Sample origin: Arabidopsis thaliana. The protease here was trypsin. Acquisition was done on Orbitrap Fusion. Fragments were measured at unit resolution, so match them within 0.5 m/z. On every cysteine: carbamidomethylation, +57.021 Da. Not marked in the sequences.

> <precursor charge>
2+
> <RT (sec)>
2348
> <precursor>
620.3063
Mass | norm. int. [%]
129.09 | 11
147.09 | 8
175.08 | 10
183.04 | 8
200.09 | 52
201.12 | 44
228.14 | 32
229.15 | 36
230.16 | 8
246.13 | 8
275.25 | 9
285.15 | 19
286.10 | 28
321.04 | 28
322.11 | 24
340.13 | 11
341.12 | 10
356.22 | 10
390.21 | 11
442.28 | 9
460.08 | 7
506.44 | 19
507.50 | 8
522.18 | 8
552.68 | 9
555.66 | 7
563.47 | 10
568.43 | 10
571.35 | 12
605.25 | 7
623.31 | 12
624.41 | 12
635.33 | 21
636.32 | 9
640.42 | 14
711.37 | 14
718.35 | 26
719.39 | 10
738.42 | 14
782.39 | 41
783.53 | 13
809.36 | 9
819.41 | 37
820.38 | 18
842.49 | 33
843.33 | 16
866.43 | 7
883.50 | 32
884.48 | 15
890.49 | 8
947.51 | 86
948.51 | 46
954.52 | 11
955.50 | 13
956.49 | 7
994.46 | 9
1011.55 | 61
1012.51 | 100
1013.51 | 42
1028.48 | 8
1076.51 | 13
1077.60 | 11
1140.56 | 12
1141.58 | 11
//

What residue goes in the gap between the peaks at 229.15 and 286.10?
The residue mass of glycine (G) is 57.02, which matches the gap of 56.95.

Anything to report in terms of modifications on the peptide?
Yes (oxidation on M8).

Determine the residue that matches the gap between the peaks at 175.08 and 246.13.
Taking the difference yields 71.05, in agreement with alanine (A), residue mass 71.04.

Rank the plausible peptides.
{"VEGATFEM[Oxidation]LAR": "very high"}

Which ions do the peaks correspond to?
{"y1": 175.08, "y2-18": 228.14, "b2": 229.15, "y2": 246.13, "b3": 286.10, "y7^2+": 442.28, "y4 or y9^2+": 506.44, "b6": 605.25, "y5": 635.33, "y5 isotope": 636.32, "y6": 782.39, "y6 isotope": 783.53, "y7-17": 866.43, "y7": 883.50, "y7 isotope": 884.48, "y8": 954.52, "b9": 994.46, "y9": 1011.55, "y10": 1140.56}

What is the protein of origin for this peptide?
Glutamate synthase 1 [NADH], chloroplastic (GLT1, Q9LV03), residues 897 to 907 (other genes whose proteins hold it: 3).